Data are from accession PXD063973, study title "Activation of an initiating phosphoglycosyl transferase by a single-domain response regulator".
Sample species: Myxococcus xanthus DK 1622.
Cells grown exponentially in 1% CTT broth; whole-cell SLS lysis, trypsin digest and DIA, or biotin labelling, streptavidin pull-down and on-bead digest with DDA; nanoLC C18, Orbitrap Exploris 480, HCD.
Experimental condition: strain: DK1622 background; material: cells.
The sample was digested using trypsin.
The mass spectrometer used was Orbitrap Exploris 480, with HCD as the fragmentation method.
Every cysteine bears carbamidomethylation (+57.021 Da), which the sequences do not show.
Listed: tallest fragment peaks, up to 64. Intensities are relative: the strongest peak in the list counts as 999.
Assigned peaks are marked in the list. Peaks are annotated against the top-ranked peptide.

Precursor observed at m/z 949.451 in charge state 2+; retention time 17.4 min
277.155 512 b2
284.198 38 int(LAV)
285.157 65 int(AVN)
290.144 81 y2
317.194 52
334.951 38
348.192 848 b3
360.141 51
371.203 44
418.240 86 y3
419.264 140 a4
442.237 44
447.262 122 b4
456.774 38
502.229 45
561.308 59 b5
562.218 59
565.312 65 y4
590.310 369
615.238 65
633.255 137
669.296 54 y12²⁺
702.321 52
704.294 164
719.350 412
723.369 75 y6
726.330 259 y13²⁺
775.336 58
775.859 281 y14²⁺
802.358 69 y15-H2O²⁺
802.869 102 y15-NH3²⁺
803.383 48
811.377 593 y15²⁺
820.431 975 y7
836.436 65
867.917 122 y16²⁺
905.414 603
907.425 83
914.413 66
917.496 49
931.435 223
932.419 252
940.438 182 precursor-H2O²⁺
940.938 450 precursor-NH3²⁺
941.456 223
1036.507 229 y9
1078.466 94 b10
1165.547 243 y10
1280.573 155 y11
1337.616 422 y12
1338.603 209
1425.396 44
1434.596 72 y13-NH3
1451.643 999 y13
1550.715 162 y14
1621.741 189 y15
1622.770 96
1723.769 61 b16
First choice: YLAVNGDESEPGTFKDR (confidence 99%)
Calculated monoisotopic mass: 1896.8854 Da; Intensity explained: 68%; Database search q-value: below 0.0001; Measured neutral mass: 1896.887 Da; Stretches of unproven order: S9-E10, G12-T13